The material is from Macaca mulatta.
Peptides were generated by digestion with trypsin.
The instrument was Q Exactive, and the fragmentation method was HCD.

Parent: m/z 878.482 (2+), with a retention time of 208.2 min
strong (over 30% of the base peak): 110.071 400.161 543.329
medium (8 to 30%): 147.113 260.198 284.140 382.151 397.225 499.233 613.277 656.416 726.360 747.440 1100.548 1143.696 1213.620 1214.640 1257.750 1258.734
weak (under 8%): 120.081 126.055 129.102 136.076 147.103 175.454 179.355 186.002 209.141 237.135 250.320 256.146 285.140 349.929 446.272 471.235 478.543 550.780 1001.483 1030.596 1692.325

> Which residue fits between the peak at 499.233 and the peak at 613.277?
Gap 114.044: asparagine (N), residue mass 114.043.

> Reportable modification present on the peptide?
Modifications to report: none.

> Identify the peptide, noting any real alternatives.
DFHVNLFQVLPWLK
Match confidence: secure

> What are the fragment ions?
110.071 H immonium, 120.081 F immonium, 129.102 y1-H2O, 147.113 y1, 209.141 HV-CO internal, 237.135 HV internal, 256.146 PW-CO internal, 260.198 y2, 284.140 PW internal, 382.151 b3-H2O, 397.225 LPW internal, 400.161 b3, 446.272 y3, 471.235 a4, 499.233 b4, 543.329 y4, 550.780 b9^2, 613.277 b5, 656.416 y5, 726.360 b6, 747.440 y12^2, 1001.483 b8, 1030.596 y8, 1100.548 b9, 1143.696 y9, 1213.620 b10, 1257.750 y10

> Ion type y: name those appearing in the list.
y1, y2, y3, y4, y5, y8, y9, y10 and y12.

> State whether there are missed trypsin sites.
Missed cleavages: none.

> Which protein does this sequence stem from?
Complement C2 (C2, F6YJW2), residues 1241 to 1254 (not unique: other genes encoding it, 1).